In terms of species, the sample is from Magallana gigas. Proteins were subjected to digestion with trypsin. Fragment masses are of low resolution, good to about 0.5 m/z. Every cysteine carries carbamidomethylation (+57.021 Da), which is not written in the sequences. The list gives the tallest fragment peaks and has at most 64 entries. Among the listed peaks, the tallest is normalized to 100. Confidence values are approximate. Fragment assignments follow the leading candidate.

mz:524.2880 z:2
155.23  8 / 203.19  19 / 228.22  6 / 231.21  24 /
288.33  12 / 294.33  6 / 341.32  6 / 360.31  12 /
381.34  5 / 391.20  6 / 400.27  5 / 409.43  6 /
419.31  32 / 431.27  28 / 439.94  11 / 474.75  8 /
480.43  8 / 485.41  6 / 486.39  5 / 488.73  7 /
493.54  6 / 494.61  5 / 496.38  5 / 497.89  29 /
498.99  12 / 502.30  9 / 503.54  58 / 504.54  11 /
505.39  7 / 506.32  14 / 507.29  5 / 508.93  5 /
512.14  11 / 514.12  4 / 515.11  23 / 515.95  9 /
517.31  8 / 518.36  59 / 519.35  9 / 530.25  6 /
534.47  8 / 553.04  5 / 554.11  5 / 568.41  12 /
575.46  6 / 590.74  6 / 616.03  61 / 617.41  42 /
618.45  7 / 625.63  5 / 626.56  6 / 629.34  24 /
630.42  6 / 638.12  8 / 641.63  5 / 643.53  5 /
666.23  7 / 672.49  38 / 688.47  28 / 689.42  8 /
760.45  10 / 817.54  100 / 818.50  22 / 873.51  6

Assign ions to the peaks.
{"203.19": "a2", "231.21": "b2", "288.33": "y2", "360.31": "b3", "409.43": "y7²⁺", "419.31": "y3", "431.27": "b4", "474.75": "y8²⁺", "502.30": "a5", "518.36": "y4", "519.35": "y4+i", "530.25": "b5", "617.41": "y5", "618.45": "y5+i", "629.34": "b6", "630.42": "b6+i", "688.47": "y6", "689.42": "y6+i", "760.45": "b7", "817.54": "y7", "818.50": "y7+i", "873.51": "b8"}

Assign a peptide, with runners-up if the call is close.
  VMEAVVMLR [0.99]

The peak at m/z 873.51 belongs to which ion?
The ion b8 gives the peak at m/z 873.51; it corresponds to the first 8 residues (VMEAVVML), charge 1+.